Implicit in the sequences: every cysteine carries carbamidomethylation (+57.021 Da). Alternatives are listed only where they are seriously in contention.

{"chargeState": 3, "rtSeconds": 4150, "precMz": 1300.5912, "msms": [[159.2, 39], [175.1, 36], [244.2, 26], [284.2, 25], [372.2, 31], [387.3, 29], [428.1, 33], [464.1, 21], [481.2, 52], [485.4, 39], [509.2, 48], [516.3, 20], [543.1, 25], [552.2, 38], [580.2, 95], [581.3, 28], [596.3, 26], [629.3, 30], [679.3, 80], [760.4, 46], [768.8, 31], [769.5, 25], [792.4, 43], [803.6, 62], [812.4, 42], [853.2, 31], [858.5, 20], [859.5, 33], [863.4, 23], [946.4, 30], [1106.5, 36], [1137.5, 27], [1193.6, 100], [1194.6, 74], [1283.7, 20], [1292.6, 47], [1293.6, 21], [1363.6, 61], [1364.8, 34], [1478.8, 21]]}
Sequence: DGAQHAVLANCHFDSVANSPGASDDAVSCSVMLEVLR (confidence 0.99)
Modifications: only the fixed ones | Monoisotopic mass: 3898.7673 Da | Mass error: -4.0 ppm | Cleavages seen: 22 of 36 | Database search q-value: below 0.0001 | Protein match: Endoplasmic reticulum metallopeptidase 1 (ERMP1, Q7Z2K6) | Observed mass: 3898.752 Da | Stretches of unproven order: D1-A3, N10-C11, H12-D14, V16-D24, V35-L36
Assigned peaks: 175.1: y1 | 244.2: b3 | 372.2: b4 | 387.3: y3 | 481.2: a5 | 509.2: b5 | 516.3: y4 | 552.2: a6 | 580.2: b6 | 581.3: b6 isotope | 629.3: y5 | 679.3: b7 | 760.4: y6 | 768.8: b14^2 | 792.4: b8 | 812.4: b15^2 | 859.5: y7 | 863.4: b9 | 946.4: y8 | 1106.5: y9 | 1137.5: b11 | 1193.6: y10 | 1194.6: y10 isotope | 1292.6: y11 | 1293.6: y11 isotope | 1363.6: y12 | 1478.8: y13

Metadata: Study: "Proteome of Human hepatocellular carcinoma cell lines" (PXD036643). organism=Homo sapiens. Sample conditions: run type: fraction series; strain: HCCLM3; material: cultured cells; health: hepatocellular carcinoma; medium: DMEM with 10% fetal bovine serum; extract: whole-cell lysate tryptic peptides, high-pH reversed-phase fractionated; fraction: 5. For digestion, trypsin was used. How were the spectra acquired? On Q Exactive HF, using HCD. Fragment tolerance: 0.5 m/z.